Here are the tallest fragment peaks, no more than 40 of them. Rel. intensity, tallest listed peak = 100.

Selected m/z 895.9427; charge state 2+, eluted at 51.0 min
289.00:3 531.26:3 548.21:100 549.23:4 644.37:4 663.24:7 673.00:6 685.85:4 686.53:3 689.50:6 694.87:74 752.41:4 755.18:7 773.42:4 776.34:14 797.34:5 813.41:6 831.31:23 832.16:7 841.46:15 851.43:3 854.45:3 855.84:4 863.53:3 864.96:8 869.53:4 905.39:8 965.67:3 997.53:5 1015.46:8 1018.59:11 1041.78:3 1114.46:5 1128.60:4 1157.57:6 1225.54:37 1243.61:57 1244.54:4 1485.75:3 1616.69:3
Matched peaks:
y(5)+	548.21
y(6)+	663.24
y(7)+	776.34
y(8)+	905.39
y(9)+	1018.59
y(11)++	644.37
y(12)++	694.87
y(13)++	752.41
y(15)++	831.31
b(7)+	773.42
b(9)+	1015.46
b(10)+	1128.60
b(11)+	1243.61
b(15)+	1616.69
y(5)-NH3+	531.26
y(10)-NH3+	1157.57
y(12)-H2O++	685.85
b(8)-NH3+	869.53
b(9)-H2O+	997.53
b(11)-H2O+	1225.54
y(5)+ isotope	549.23
b(11)+ isotope	1244.54
ID: ESADTLRLELDGGQMR - secure, 99%
Elemental formula: C72H123N23O28S; Share of listed intensity explained: 81%; Bonds covered: 10 of 15; Observed mass: 1789.871 Da; Residues whose order the peaks leave open: S2-A3, L6-R7, G12-M15

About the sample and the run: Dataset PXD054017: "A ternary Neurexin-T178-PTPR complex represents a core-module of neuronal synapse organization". Organisms in this study: Mus musculus and Rattus norvegicus. Sample conditions: material: brain membrane fraction; treatment: affinity purification with anti-NRX1-3; method: Orbitrap Elite, CID top10. For digestion, trypsin was used. The data were collected using CID fragmentation. Fragments were measured at unit resolution, so match them within 0.5 m/z.